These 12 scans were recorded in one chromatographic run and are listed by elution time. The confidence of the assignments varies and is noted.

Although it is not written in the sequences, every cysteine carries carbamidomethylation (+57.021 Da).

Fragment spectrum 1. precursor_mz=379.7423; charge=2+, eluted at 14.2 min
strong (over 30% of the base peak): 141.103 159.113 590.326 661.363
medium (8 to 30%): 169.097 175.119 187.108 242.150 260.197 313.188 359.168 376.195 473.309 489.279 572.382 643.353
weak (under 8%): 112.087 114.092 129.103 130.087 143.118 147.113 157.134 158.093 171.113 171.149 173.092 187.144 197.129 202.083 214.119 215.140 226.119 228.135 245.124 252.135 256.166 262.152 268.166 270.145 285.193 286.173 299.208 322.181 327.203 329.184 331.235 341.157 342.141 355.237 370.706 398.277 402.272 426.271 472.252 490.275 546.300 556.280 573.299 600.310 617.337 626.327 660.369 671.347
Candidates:
* SVVAAAIK: confident
Modifications: none; Theoretical neutral mass: 757.4698 Da; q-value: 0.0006; Protein match: Pyruvate dehydrogenase E1 component (VC_2414, Q9KPF4); Species: Vibrio cholerae; Observed mass: 757.470 Da; Order not shown by the fragments: S1-V2
Assigned peaks: 129.103 [y1-H2O], 130.087 [y1-NH3], 147.113 [y1], 159.113 [a2], 169.097 [b2-H2O], 187.108 [b2], 214.119 [internal AAA], 242.150 [internal VAA], 256.166 [internal AAI], 260.197 [y2], 268.166 [b3-H2O], 313.188 [internal VAAA], 327.203 [internal AAAI], 331.235 [y3], 402.272 [y4], 473.309 [y5], 572.382 [y6]

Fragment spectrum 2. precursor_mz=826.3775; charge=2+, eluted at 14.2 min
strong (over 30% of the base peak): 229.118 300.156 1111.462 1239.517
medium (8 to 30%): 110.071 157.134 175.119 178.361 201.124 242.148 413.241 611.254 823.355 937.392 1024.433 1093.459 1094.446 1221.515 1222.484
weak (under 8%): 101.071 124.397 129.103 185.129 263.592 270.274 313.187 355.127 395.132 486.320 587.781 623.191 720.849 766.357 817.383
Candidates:
* DLALQSSNGSNSSSER: confident
Modifications: none; Theoretical neutral mass: 1650.7445 Da; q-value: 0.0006; Protein match: Flagellin B (flaB, P0C6C4); Species: Vibrio cholerae; Observed mass: 1650.740 Da; Order not shown by the fragments: D1-L2, G9-E15
Assigned peaks: 101.071 [imm(Q)], 157.134 [internal LA-CO], 175.119 [y1], 185.129 [internal LA], 201.124 [a2], 229.118 [b2], 300.156 [b3], 313.187 [internal ALQ], 413.241 [b4], 611.254 [y12-H2O++], 817.383 [precursor-H2O++], 823.355 [y8], 937.392 [y9], 1024.433 [y10], 1093.459 [y11-H2O], 1094.446 [y11-NH3], 1111.462 [y11], 1221.515 [y12-H2O], 1222.484 [y12-NH3], 1239.517 [y12]

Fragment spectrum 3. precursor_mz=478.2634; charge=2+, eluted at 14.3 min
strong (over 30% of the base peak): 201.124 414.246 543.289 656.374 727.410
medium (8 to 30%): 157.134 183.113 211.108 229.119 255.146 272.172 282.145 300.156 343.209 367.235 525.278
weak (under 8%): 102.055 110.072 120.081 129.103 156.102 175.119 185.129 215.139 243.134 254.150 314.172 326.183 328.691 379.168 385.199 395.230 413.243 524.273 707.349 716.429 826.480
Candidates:
* EVAIEAAPR: confident
Modifications: none; Theoretical neutral mass: 954.5134 Da; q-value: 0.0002; Protein match: Autonomous glycyl radical cofactor (grcA, Q9KPK6); Species: Vibrio cholerae; Observed mass: 954.512 Da; Order not shown by the fragments: none
Assigned peaks: 102.055 [a1], 157.134 [internal AI-CO], 175.119 [y1], 185.129 [internal AI], 201.124 [a2], 211.108 [b2-H2O], 215.139 [internal IE-CO], 229.119 [b2], 243.134 [internal IE], 255.146 [y2-NH3], 272.172 [y2], 282.145 [b3-H2O], 300.156 [b3], 314.172 [internal AIE], 326.183 [y3-NH3], 328.691 [y6++], 343.209 [y3], 395.230 [b4-H2O], 413.243 [b4], 414.246 [y4], 524.273 [b5-H2O], 525.278 [y5-H2O], 543.289 [y5], 656.374 [y6], 727.410 [y7], 826.480 [y8]

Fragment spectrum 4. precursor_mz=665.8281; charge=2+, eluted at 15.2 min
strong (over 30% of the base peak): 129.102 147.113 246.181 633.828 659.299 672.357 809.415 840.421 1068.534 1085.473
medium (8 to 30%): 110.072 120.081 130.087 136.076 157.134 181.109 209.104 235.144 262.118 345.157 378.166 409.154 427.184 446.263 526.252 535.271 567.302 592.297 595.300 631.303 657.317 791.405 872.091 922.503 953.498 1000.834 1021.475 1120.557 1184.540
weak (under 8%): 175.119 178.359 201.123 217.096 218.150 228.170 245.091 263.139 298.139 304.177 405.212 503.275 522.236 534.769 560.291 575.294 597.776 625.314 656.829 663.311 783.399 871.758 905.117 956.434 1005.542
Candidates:
* FNM(+15.99)LHPEAEVK: confident
Modifications: oxidation on M3; Theoretical neutral mass: 1329.6387 Da; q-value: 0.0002; Protein match: Pyruvate dehydrogenase E1 component (VC_2414, Q9KPF4); Species: Vibrio cholerae; Observed mass: 1329.642 Da; Order not shown by the fragments: P6-E7
Assigned peaks: 110.072 [imm(H)], 120.081 [imm(F)], 129.102 [y1-H2O], 130.087 [y1-NH3], 147.113 [y1], 228.170 [y2-H2O], 245.091 [b2-NH3], 246.181 [y2], 262.118 [b2], 298.139 [internal PEA], 345.157 [b3-CH4SO], 405.212 [y7++], 409.154 [b3], 427.184 [internal PEAE], 446.263 [y4], 503.275 [y9-CH4SO++], 522.236 [b4], 526.252 [internal PEAEV], 535.271 [y9++], 560.291 [y10-CH4SO++], 592.297 [y10++], 595.300 [b5-CH4SO], 631.303 [a5], 633.828 [precursor-CH4SO++], 657.317 [precursor-NH3++], 659.299 [b5], 672.357 [y6], 791.405 [y7-H2O], 809.415 [y7], 922.503 [y8], 956.434 [b8], 1005.542 [y9-CH4SO], 1021.475 [b9-CH4SO], 1085.473 [b9], 1184.540 [b10]

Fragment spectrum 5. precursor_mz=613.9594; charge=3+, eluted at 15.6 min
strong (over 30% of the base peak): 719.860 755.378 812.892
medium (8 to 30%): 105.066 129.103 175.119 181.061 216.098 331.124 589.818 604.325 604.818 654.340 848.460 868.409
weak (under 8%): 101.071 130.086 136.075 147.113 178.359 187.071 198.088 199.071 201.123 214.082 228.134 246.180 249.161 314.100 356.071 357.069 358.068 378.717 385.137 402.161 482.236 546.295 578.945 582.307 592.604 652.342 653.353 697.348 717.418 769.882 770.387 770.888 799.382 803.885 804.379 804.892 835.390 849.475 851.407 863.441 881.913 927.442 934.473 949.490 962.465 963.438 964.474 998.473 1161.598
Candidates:
* SQDAMESSRPYAQTIR: confident
Modifications: none; Theoretical neutral mass: 1838.8581 Da; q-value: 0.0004; Protein match: ATP synthase gamma chain (atpG, Q9KNH4); Species: Vibrio cholerae; Observed mass: 1838.856 Da; Order not shown by the fragments: S1-Q2, S7-R9, P10-I15
Assigned peaks: 101.071 [imm(Q)], 136.075 [imm(Y)], 175.119 [y1], 187.071 [internal DA], 198.088 [b2-H2O], 199.071 [b2-NH3], 216.098 [b2], 314.100 [b3-NH3], 331.124 [b3], 385.137 [b4-NH3], 402.161 [b4], 589.818 [y10++], 654.340 [y11++], 719.860 [y12++], 755.378 [y13++], 803.885 [y14-H2O++], 804.379 [y14-NH3++], 812.892 [y14++], 848.460 [y7], 868.409 [y15-NH3++], 1161.598 [y10-NH3]

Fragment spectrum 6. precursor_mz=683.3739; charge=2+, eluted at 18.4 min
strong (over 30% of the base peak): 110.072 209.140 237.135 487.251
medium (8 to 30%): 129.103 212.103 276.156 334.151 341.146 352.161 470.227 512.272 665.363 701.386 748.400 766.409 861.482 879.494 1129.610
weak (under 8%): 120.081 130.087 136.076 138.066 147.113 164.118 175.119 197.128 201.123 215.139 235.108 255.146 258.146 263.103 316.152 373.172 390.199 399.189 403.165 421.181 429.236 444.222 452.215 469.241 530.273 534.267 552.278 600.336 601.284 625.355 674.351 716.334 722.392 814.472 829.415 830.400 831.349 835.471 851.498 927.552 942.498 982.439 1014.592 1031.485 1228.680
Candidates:
* HVDSLITIPNEK: confident
Modifications: none; Theoretical neutral mass: 1364.7300 Da; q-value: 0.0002; Protein match: Cell division protein FtsZ (ftsZ, Q9KPH1); Species: Vibrio cholerae; Observed mass: 1364.733 Da; Order not shown by the fragments: none
Assigned peaks: 110.072 [imm(H)], 129.103 [y1-H2O], 130.087 [y1-NH3], 147.113 [y1], 197.128 [internal IT-H2O], 201.123 [internal SL], 209.140 [a2], 212.103 [internal PN], 215.139 [internal IT], 237.135 [b2], 258.146 [y2-H2O], 276.156 [y2], 316.152 [internal DSL], 334.151 [b3-H2O], 341.146 [internal PNE], 352.161 [b3], 373.172 [y3-NH3], 390.199 [y3], 421.181 [b4-H2O], 429.236 [internal DSLI], 469.241 [y4-H2O], 470.227 [y4-NH3], 487.251 [y4], 534.267 [b5-H2O], 552.278 [b5], 600.336 [y5], 665.363 [b6], 701.386 [y6], 748.400 [b7-H2O], 766.409 [b7], 814.472 [y7], 851.498 [a8], 861.482 [b8-H2O], 879.494 [b8], 927.552 [y8], 1014.592 [y9], 1129.610 [y10], 1228.680 [y11]

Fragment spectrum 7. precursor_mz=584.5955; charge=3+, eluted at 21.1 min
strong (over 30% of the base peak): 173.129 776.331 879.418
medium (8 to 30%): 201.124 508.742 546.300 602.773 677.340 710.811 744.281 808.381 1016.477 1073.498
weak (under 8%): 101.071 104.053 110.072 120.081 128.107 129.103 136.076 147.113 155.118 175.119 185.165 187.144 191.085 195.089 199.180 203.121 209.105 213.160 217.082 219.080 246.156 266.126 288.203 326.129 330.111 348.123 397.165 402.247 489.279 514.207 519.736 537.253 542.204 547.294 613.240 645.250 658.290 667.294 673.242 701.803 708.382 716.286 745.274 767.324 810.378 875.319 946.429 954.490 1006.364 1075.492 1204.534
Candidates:
* TVMSEMGHAMMGSGVAR: confident
Modifications: none; Theoretical neutral mass: 1750.7623 Da; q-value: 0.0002; Protein match: Cell division protein FtsZ (ftsZ, Q9KPH1); Species: Vibrio cholerae; Observed mass: 1750.765 Da; Order not shown by the fragments: T1-V2, G14-V15
Assigned peaks: 104.053 [imm(M)], 110.072 [imm(H)], 173.129 [a2], 175.119 [y1], 191.085 [internal MS-CO], 195.089 [internal GH], 201.124 [b2], 209.105 [internal HA], 217.082 [internal SE], 219.080 [internal MS], 246.156 [y2], 266.126 [internal GHA], 326.129 [internal MGH], 330.111 [internal MSE-H2O], 348.123 [internal MSE], 397.165 [internal MGHA], 402.247 [y4], 489.279 [y5], 508.742 [y10++], 537.253 [y11++], 546.300 [y6], 602.773 [y12++], 658.290 [y13-H2O++], 667.294 [y13++], 677.340 [y7], 701.803 [y14-H2O++], 710.811 [y14++], 767.324 [y15-H2O++], 776.331 [y15++], 808.381 [y8], 879.418 [y9], 1016.477 [y10], 1073.498 [y11], 1204.534 [y12]

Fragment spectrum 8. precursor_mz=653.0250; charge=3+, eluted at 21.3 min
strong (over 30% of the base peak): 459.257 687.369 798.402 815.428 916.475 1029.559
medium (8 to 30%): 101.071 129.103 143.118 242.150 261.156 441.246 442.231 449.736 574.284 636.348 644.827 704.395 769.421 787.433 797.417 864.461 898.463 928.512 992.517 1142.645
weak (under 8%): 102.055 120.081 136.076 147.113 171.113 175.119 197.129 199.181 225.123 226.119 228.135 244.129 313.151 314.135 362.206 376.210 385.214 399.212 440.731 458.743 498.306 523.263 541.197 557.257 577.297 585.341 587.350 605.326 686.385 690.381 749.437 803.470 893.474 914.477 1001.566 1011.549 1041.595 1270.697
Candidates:
* KGLAQSTTEILQLDPTNK: confident
Modifications: none; Theoretical neutral mass: 1956.0528 Da; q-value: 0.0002; Protein match: Methyl-accepting chemotaxis protein (VC_2161, Q9KQ43); Species: Vibrio cholerae; Observed mass: 1956.053 Da; Order not shown by the fragments: K1-Q5
Assigned peaks: 101.071 [imm(Q)], 102.055 [imm(E)], 129.103 [y1-H2O], 143.118 [internal GL-CO], 147.113 [y1], 171.113 [internal GL], 242.150 [internal LQ], 244.129 [y2-NH3], 261.156 [y2], 313.151 [internal PTN], 314.135 [internal DPT], 362.206 [y3], 385.214 [b8-H2O++], 399.212 [y7-H2O++], 441.246 [y4-H2O], 442.231 [y4-NH3], 449.736 [b9-H2O++], 458.743 [b9++], 459.257 [y4], 498.306 [b5], 557.257 [y5-NH3], 574.284 [y5], 585.341 [b6], 636.348 [y11++], 686.385 [b7], 687.369 [y6], 769.421 [b8-H2O], 787.433 [b8], 797.417 [y7-H2O], 798.402 [y7-NH3], 815.428 [y7], 898.463 [b9-H2O], 916.475 [b9], 928.512 [y8], 1001.566 [a10], 1011.549 [b10-H2O], 1029.559 [b10], 1041.595 [y9], 1142.645 [b11], 1270.697 [b12]

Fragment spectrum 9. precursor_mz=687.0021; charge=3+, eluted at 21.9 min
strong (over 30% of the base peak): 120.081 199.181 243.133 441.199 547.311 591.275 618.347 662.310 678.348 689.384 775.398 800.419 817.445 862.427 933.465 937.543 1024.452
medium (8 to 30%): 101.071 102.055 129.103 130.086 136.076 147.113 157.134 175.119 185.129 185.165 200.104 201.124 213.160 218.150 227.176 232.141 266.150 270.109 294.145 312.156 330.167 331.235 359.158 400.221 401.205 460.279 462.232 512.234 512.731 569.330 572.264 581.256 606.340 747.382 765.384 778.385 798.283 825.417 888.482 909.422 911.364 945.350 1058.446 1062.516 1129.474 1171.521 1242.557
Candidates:
* ILNQHGDMDFAQAASELAK: confident
Modifications: none; Theoretical neutral mass: 2057.9840 Da; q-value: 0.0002; Protein match: ATP synthase epsilon chain (atpC, Q9KNH6); Species: Vibrio cholerae; Observed mass: 2057.984 Da; Order not shown by the fragments: N3-H5, G6-D7
Assigned peaks: 101.071 [imm(Q)], 102.055 [imm(E)], 120.081 [imm(F)], 129.103 [y1-H2O], 130.086 [y1-NH3], 147.113 [y1], 157.134 [internal LA-CO], 185.129 [internal LA], 199.181 [a2], 200.104 [internal AQ], 201.124 [y2-NH3], 218.150 [y2], 227.176 [b2], 243.133 [internal EL], 312.156 [internal SEL-H2O], 330.167 [internal SEL], 331.235 [y3], 359.158 [internal AASE], 400.221 [y8-H2O++], 401.205 [internal ASEL], 460.279 [y4], 512.731 [b9++], 547.311 [y5], 606.340 [b5], 618.347 [y6], 689.384 [y7], 778.385 [b7], 800.419 [y8-NH3], 817.445 [y8], 888.482 [y9], 909.422 [b8], 1024.452 [b9], 1171.521 [b10], 1242.557 [b11]

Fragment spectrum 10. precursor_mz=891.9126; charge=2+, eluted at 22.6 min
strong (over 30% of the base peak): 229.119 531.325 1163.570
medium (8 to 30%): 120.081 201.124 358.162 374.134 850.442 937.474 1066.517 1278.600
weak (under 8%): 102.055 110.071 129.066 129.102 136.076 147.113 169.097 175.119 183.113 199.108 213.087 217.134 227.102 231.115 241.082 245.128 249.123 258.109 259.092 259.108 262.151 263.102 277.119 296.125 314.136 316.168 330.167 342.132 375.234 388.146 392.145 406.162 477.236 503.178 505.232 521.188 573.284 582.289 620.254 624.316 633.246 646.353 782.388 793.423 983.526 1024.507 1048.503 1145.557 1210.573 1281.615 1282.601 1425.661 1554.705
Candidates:
* VEEFDPESGFDGVLSR: confident
Modifications: none; Theoretical neutral mass: 1781.8108 Da; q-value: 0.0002; Protein match: Ribosomal RNA small subunit methyltransferase G (rsmG, Q9KNG5); Species: Vibrio cholerae; Observed mass: 1781.811 Da; Order not shown by the fragments: V1-E2, G12-V13
Assigned peaks: 102.055 [imm(E)], 120.081 [imm(F)], 175.119 [y1], 199.108 [internal PE-CO], 201.124 [a2], 213.087 [internal DP], 227.102 [internal PE], 229.119 [b2], 241.082 [internal EE-H2O], 245.128 [y2-NH3], 249.123 [internal EF-CO], 259.092 [internal EE], 259.108 [internal EF-H2O], 262.151 [y2], 263.102 [internal FD], 277.119 [internal EF], 296.125 [internal PES-H2O], 314.136 [internal PES], 330.167 [a3], 342.132 [internal DPE], 358.162 [b3], 374.134 [internal EFD-H2O], 375.234 [y3], 392.145 [internal EFD], 406.162 [internal EEF], 477.236 [a4], 505.232 [b4], 521.188 [internal EEFD], 531.325 [y5], 573.284 [y11-H2O++], 582.289 [y11++], 620.254 [b5], 646.353 [y6], 793.423 [y7], 850.442 [y8], 937.474 [y9], 1048.503 [y10-H2O], 1066.517 [y10], 1145.557 [y11-H2O], 1163.570 [y11], 1278.600 [y12], 1425.661 [y13], 1554.705 [y14]

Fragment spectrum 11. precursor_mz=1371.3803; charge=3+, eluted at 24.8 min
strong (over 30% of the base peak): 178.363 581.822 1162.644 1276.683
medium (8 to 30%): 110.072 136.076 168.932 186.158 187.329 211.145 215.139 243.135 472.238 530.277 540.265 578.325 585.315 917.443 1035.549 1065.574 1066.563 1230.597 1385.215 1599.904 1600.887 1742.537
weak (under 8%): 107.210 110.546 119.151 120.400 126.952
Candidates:
* LTVDELTGGNFTITNGGVFGSLMSTPIINPPQAAILGMHK: tentative
Observed mass: 4111.119 Da
Assigned peaks: 110.072 [imm(H)], 211.145 [internal PI], 215.139 [b2], 243.135 [internal EL], 472.238 [y4], 540.265 [b5-H2O], 578.325 [internal PPQAAI], 581.822 [y11++], 585.315 [y5], 1065.574 [y10], 1162.644 [y11], 1230.597 [b12-H2O], 1276.683 [y12], 1599.904 [y15]

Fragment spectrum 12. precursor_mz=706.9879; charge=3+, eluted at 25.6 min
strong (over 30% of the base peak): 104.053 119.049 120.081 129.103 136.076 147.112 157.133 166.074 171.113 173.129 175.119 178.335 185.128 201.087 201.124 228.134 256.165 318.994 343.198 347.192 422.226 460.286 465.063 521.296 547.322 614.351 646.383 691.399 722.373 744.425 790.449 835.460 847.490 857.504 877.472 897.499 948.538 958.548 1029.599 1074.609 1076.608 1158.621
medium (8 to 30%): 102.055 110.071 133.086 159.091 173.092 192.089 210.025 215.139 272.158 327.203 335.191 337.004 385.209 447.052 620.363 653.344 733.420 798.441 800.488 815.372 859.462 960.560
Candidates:
* IAAEM(+15.99)VDSMMM(+15.99)SGSVSAITR: doubtful
* IAAEMVDSM(+15.99)MM(+15.99)SGSVSAITR: doubtful
* IAAEMVDSMM(+15.99)M(+15.99)SGSVSAITR: doubtful
* IAAEMVDSM(+15.99)M(+15.99)MSGSVSAITR: doubtful
Observed mass: 2117.942 Da
Assigned peaks for the first candidate: 102.055 [imm(E)], 104.053 [imm(M)], 157.133 [a2], 175.119 [y1], 185.128 [b2], 256.165 [b3], 272.158 [internal SAI], 385.209 [b4], 460.286 [y4], 547.322 [y5], 646.383 [y6], 733.420 [y7], 790.449 [y8], 859.462 [y9-H2O], 877.472 [y9]
Probably co-isolated: KKDELPSVM(+15.99)GGLGVAVVSTSK, 3+, precursor 706.72. Ions: 147.112 [y1], 335.191 [y3], 422.226 [y4], 521.296 [y5], 614.351 [b5], 620.363 [y6], 691.399 [y7], 798.441 [b7], 847.490 [y9], 897.499 [b8], 1074.609 [y12]

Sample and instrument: Source species: Vibrio cholerae O1 biovar El Tor str. N16961. Sample conditions: strain: N16961; material: membrane fraction; fraction: gel band 10. Protease for the digest: trypsin. The mass spectrometer used for acquisition was Orbitrap Fusion Lumos.